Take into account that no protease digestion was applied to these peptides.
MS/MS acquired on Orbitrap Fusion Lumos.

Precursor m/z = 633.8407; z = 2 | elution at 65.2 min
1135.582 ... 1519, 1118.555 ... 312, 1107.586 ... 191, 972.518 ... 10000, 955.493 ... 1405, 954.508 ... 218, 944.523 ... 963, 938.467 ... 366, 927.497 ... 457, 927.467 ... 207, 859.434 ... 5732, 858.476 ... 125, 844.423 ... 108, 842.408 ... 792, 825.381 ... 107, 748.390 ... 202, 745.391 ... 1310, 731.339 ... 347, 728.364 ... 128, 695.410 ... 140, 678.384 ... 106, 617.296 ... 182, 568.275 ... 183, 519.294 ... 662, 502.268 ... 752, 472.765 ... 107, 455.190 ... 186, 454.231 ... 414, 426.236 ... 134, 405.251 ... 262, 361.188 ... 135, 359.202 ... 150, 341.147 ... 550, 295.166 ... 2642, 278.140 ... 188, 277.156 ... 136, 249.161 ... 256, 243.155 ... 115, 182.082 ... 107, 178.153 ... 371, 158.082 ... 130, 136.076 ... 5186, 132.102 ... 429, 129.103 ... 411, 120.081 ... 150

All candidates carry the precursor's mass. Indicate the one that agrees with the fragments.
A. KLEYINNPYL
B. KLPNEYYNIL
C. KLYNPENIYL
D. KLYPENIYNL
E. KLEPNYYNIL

KLYNPENIYL (C). Matched b and y ions per candidate: 4 for A, 3 for B, 9 for C, 5 for D and 3 for E.

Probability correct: 99%
Annotation:
- y1, 132.102
- Imm-Y, 136.076
- y2-H2O, 277.156
- y2, 295.166
- internal-NPE, 341.147
- b3, 405.251
- internal-PENI, 454.231
- internal-NPEN, 455.190
- b4-NH3, 502.268
- b4, 519.294
- internal-PENIY, 617.296
- b6-NH3, 728.364
- b6, 745.391
- y6, 748.390
- b7-NH3, 842.408
- y7-H2O, 844.423
- b7, 859.434
- a8, 944.523
- b8-H2O, 954.508
- b8-NH3, 955.493
- b8, 972.518
- a9, 1107.586
- b9-NH3, 1118.555
- b9, 1135.582